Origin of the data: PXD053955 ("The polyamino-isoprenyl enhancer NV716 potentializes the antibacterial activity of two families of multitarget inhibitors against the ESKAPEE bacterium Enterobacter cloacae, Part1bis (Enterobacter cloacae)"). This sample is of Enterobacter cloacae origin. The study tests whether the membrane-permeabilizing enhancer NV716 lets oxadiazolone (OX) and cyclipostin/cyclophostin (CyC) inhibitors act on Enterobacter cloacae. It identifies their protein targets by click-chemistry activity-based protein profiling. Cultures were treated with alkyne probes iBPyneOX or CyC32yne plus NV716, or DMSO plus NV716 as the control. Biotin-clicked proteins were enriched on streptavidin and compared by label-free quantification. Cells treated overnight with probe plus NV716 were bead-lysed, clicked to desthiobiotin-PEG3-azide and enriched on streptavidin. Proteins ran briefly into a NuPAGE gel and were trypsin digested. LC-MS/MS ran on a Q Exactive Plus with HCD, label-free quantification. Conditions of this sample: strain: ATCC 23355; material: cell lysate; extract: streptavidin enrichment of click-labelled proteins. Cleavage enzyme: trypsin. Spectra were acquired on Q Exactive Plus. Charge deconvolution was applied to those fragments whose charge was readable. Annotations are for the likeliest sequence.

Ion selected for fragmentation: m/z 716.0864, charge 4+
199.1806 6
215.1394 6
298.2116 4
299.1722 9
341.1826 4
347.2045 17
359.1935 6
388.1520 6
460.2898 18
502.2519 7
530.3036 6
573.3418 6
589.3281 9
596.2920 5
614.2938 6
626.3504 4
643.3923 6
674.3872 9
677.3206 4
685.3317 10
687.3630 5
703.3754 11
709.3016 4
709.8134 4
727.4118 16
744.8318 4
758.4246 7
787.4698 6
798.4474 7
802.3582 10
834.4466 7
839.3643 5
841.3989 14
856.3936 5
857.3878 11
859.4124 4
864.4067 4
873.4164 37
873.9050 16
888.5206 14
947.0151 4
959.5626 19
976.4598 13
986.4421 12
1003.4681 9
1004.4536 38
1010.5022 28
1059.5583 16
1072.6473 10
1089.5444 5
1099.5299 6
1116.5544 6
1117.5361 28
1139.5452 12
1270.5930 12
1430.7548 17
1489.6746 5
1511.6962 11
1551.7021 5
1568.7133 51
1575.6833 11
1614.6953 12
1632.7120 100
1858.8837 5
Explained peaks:
- 530.3036: y5
- 643.3923: y6
- 758.4246: y7
- 1010.5022: y9
- 1139.5452: y10
- 1270.5930: y11
- 709.3016: y12++
- 744.8318: y13++
- 1575.6833: y14
- 1632.7120: y15
- 873.4164: y16++
- 1858.8837: y17
- 614.2938: b5
- 685.3317: b6
- 856.3936: b8
- 1003.4681: b9
- 1116.5544: b10
- 1511.6962: y14-CH4SO
- 1568.7133: y15-CH4SO
- 1614.6953: y15-H2O
- 841.3989: y16-CH4SO++
- 864.4067: y16-H2O++
- 596.2920: b5-H2O
- 839.3643: b8-NH3
- 986.4421: b9-NH3
- 1099.5299: b10-NH3
- 215.1394: a2
- 299.1722: int. LNA
Peptide call: ELSHFANGFLIGSAM[Oxidation]MEHDDLNAAVR
Assignment confidence: 90%
Close rivals: ELSHFANGFLIGSAMM[Oxidation]EHDDLNAAVR, 10%
The fragments leave the site open.
Modified residues: oxidation on M15
Error: -3.8 ppm
Matched intensity: 52%
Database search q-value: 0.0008
Measured neutral mass: 2860.316 Da
Residues the ladder does not order: E1-F5, N7-G8, H18-D19, N22-R26